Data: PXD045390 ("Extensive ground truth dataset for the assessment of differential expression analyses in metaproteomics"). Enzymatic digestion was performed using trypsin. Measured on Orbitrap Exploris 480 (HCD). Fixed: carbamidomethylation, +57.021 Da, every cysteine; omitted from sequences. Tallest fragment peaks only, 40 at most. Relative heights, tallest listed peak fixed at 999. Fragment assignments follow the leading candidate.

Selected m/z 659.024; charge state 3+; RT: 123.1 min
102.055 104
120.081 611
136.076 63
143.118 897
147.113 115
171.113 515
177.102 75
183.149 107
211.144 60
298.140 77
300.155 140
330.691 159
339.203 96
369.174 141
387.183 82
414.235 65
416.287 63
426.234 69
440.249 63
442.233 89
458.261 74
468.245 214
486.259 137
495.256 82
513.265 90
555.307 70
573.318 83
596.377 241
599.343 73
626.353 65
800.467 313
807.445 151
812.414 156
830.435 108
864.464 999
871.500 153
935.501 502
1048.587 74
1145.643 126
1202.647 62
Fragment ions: 864.464 y8 | 143.118 a2 | 120.081 imm. F | 171.113 b2 | 935.501 y9 | 800.467 y8-CH4SO | 596.377 y6-CH4SO | 330.691 y6^2+ | 812.414 b9-H2O | 871.500 y9-CH4SO | 807.445 y7 | 369.174 b4-H2O | 300.155 b3 | 486.259 b5 | 1145.643 y11 | 147.113 y1 | 830.435 b9 | 183.149 internal PL-CO | 102.055 imm. E | 339.203 internal GPLA | 573.318 y11^2+ | 387.183 b4 | 458.261 a5 | 1048.587 y10 | 599.343 b6 | 416.287 y4 | 1202.647 y12 | 211.144 internal PL
Sequence: GIESVLSSGPLAGFPM(+15.99)LGVK (near certain)
Mods: oxidation on M16
Molecular formula: C89H147N21O27S
Calculated mass: 1974.0496 Da
Intensity explained: 86%
Bond coverage: 14 of 19
Neutral mass: 1974.050 Da